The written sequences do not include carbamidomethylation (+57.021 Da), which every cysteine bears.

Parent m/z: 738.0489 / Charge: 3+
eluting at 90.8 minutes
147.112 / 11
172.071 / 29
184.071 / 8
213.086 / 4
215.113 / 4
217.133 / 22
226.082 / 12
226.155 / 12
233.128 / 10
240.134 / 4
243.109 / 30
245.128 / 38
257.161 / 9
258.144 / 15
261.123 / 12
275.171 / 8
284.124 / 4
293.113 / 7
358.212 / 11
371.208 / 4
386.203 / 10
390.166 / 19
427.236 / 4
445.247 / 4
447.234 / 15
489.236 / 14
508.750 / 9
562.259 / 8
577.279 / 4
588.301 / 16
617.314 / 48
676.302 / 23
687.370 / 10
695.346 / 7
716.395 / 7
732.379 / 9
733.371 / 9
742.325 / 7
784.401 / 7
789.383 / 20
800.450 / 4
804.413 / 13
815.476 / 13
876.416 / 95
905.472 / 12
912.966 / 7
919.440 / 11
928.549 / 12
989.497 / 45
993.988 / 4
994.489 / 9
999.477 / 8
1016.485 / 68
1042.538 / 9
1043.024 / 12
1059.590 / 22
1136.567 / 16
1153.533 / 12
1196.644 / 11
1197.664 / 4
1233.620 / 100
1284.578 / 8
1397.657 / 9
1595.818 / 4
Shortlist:
#1 KPYEVVVLMHPDASLEEQK (very strong)
Calculated monoisotopic mass: 2211.1246 Da; Precursor error: +0.1 ppm; Bond coverage: 13 of 18; Protein's organism: Bdellovibrio bacteriovorus; Precursor neutral mass: 2211.125 Da
What each peak is:
* 1016.485 = y9+
* 1059.590 = b9+
* 390.166 = internal-PYE
* 588.301 = internal-PYEVV
* 258.144 = y2-NH3+
* 489.236 = internal-PYEV
* 804.413 = y7+
* 815.476 = b7+
* 928.549 = b8+
* 1153.533 = y10+
* 226.155 = b2+
* 147.112 = y1+
* 919.440 = y8+
* 1196.644 = b10+
* 687.370 = internal-PYEVVV
* 386.203 = y3-H2O+
* 257.161 = y2-H2O+
* 508.750 = y9++
* 1042.538 = y18++
* 732.379 = p-NH3+++
* 733.371 = y6+
* 1397.657 = y12+
* 1284.578 = y11+
* 275.171 = y2+
* 999.477 = y9-NH3+
* 695.346 = y18+++
* 716.395 = b6+
* 577.279 = y10++
* 1595.818 = y14+
* 993.988 = y17++
* 284.124 = internal-PDA
* 371.208 = b3-H2O+

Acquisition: Sample details: organism: Bdellovibrio bacteriovorus; material: cells; extract: whole cell extract; method: Q Exactive, HCD, 120 min gradient. The proteins were cleaved with trypsin. Method used for fragmentation: HCD.